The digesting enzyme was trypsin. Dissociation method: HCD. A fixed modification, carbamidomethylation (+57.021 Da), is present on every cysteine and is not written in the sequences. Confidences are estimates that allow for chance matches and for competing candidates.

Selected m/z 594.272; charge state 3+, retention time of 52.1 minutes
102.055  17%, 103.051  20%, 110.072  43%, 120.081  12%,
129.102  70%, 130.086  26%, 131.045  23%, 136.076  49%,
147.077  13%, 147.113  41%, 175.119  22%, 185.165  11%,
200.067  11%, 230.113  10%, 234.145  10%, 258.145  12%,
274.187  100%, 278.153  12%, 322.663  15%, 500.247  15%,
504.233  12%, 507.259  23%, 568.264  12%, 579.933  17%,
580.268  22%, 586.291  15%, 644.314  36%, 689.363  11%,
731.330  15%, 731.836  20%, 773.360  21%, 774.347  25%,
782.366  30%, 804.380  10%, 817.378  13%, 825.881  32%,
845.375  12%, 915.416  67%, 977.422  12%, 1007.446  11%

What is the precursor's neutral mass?
The value is 1779.794 Da, the product of (m/z − 1.00728) and 3.

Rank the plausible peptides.
[Carbamyl]-SSTSRPDAYEHTQMK [99%]

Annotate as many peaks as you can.
102.055  imm. E
103.051  a1
110.072  imm. H
129.102  y1-H2O
130.086  y1-NH3
131.045  b1
136.076  imm. Y
147.113  y1
200.067  b2-H2O
230.113  int. TQ
278.153  y2
322.663  y5++
504.233  y8++
507.259  y4
644.314  y5
731.836  y12++
773.360  y6
782.366  y13++
817.378  a8
825.881  y14++
845.375  b8

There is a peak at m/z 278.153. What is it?
At m/z 278.153 the ion is y2, which denotes the last 2 residues (MK), charge 1+.

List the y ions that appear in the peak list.
y1, y2, y4, y5, y6, y8, y12, y13 and y14.

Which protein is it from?
B-cell receptor-associated protein 29 (BCAP29, Q9UHQ4), residues 82 to 96.